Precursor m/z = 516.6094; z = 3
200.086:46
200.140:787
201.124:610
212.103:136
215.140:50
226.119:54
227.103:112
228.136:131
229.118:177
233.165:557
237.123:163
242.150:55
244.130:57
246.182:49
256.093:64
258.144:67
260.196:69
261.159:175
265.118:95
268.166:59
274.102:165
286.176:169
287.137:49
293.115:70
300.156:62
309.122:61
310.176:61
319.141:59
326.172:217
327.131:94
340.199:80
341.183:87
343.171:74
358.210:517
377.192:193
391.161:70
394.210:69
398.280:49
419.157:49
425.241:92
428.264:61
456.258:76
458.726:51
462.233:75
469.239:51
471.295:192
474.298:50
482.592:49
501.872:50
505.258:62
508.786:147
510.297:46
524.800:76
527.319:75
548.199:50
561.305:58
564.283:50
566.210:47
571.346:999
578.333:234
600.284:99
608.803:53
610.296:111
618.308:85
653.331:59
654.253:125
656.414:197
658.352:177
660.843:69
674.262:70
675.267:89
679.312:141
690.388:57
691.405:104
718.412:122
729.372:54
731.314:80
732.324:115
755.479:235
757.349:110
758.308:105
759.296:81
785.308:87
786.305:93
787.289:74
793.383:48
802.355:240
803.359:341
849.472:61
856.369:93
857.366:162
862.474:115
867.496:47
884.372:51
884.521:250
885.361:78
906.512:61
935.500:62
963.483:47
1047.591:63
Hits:
1. NIGDTYEVK(+57.02)LPNK	high
Modifications: carbamidomethylation on K9; Calculated monoisotopic mass: 1546.7991 Da; Precursor error: +4.7 ppm; Matched intensity: 24%; Backbone bonds with an ion: 8 of 12; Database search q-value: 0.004; Precursor neutral mass: 1546.806 Da
Peak identities: 200.140 is a2 | 358.210 is y3 | 884.521 is y7 | 755.479 is y6 | 656.414 is y5 | 471.295 is y4 | 261.159 is y2 | 228.136 is b2 | 341.183 is y3-NH3 | 340.199 is y3-H2O | 527.319 is EVK(+57.02)L internal | 660.843 is y11++ | 1047.591 is y8 | 244.130 is y2-NH3 | 398.280 is VK(+57.02)L internal | 867.496 is y7-NH3

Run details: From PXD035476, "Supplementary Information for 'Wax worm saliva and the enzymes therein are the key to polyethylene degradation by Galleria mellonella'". Species sampled: Galleria mellonella. The sample: material: saliva; time: larva; medium: beeswax. The digestion used trypsin. Data were collected on Q Exactive HF.